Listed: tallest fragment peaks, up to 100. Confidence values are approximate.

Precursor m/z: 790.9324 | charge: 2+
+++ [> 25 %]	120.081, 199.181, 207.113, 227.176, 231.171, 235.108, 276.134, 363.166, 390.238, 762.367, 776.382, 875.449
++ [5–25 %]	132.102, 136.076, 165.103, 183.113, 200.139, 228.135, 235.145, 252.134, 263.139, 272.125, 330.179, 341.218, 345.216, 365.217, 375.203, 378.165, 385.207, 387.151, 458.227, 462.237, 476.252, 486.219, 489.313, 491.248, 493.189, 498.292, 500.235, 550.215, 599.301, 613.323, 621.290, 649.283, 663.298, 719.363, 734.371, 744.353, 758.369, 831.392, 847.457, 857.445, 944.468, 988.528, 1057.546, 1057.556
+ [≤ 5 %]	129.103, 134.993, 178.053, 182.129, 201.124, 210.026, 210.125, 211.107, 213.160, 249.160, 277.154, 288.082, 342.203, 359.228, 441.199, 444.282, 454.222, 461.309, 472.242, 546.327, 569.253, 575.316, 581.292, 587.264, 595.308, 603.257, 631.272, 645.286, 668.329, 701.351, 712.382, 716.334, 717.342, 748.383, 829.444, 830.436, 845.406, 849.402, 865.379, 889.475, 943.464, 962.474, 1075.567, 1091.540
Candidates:
1. IIYVDDGVLSFQVL, very high, 99%
Elemental formula: C75H117N15O22
Calculated monoisotopic mass: 1579.8498 Da
Precursor error: +0.3 ppm
Bond coverage: 11 of 13
Source protein: Pyruvate kinase 1 (CDC19, P00549)
Protein positions: 142-155
Species: Saccharomyces cerevisiae
Observed mass: 1579.850 Da
Peptide ends: one end was not made by the enzyme
Order not fixed by the main ion series: none
Peak assignments:
imm. F	120.081
a(2)	199.181
b(2)	227.176
b(8)	875.449
internal-FQ	276.134
y(2)	231.171
b(3)	390.238
b(7)	776.382
internal-SFQ	363.166
internal-SF-CO	207.113
internal-SF	235.108
internal-VDDG	387.151
y(1)	132.102
internal-LS-H2O	183.113
imm. Y	136.076
internal-YV-CO	235.145
internal-LSFQ	476.252
y(3)-H2O	341.218
internal-YVDD	493.189
internal-DGVL	385.207
internal-DGV	272.125
a(8)	847.457
internal-QV-CO	200.139
internal-YVD	378.165
internal-YV	263.139
b(7)-H2O	758.369
b(8)-H2O	857.445
internal-QV	228.135
internal-IYVD	491.248
b(4)	489.313
b(10)-H2O	1057.556
internal-SFQV	462.237
internal-FQV	375.203
b(6)	719.363
b(9)	988.528
y(5)-H2O	575.316
y(3)	359.228
a(7)	748.383
internal-DDG	288.082
y(3)-NH3	342.203
internal-LS	201.124
b(6)-H2O	701.351
internal-IY	277.154
a(4)	461.309
y(2)-H2O	213.160
internal-IY-CO	249.160
b(10)	1075.567

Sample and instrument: The study covers Chlamydomonas reinhardtii and Saccharomyces cerevisiae. Sample conditions: material: cell lysate; medium: full medium with 2% glucose; extract: GFP-Trap co-immunoprecipitation, on-bead tryptic digest. The protease used was trypsin. Run on Q Exactive HF. The peak lists were processed by MaxQuant, which moves fragments of known charge to their 1+ m/z.